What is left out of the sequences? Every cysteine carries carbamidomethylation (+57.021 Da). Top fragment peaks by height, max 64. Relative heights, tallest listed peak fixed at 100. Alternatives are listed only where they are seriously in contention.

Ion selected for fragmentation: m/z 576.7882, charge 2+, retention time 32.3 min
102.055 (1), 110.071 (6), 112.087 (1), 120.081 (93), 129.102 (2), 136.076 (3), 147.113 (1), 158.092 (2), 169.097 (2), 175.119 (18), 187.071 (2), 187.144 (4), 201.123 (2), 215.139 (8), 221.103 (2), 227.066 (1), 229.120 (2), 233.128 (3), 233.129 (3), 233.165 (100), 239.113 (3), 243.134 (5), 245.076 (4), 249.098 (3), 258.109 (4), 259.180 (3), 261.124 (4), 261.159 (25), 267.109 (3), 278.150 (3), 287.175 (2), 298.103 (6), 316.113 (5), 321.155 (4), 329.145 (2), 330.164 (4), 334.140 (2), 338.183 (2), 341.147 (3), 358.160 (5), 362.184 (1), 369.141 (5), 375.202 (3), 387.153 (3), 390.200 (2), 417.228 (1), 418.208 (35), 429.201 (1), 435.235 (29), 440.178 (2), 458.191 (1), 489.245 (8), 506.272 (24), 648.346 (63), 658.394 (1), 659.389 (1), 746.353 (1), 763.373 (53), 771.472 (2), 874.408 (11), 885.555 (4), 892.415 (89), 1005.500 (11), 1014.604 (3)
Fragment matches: [(175.119, "y1+ +R"), (338.183, "y2+ +Y"), (435.235, "y3+ +P"), (506.272, "y4+ +A"), (648.346, "y6+ +AA"), (763.373, "y7+ +D"), (892.415, "y8+ +E"), (1005.500, "y9+ +L"), (261.159, "b2+ +FL"), (390.200, "b3+ +E"), (158.092, "y1-NH3+"), (321.155, "y2-NH3+"), (418.208, "y3-NH3+"), (489.245, "y4-NH3+"), (746.353, "y7-NH3+"), (874.408, "y8-H2O+"), (233.165, "a2+"), (169.097, "int AP"), (187.071, "int DA"), (215.139, "int LE-CO"), (227.066, "int ED-H2O"), (233.128, "int PY-CO"), (243.134, "int LE"), (245.076, "int ED"), (258.109, "int DAA"), (261.124, "int PY"), (298.103, "int EDA-H2O"), (316.113, "int EDA"), (329.145, "int DAAA"), (358.160, "int LED"), (387.153, "int EDAA"), (429.201, "int LEDA"), (102.055, "immonium E"), (112.087, "immonium R-NH3"), (120.081, "immonium F"), (136.076, "immonium Y")]
Top candidate: FLEDAAAPYR
ID confidence: near certain, 99%
Competing matches: none close
Elemental formula: C53H77N13O16 | Theoretical neutral mass: 1151.5611 Da | Precursor mass error: +0.6 ppm

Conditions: The sample: run type: standard. Peptides were fragmented with HCD. Sample: chemically synthesised peptides.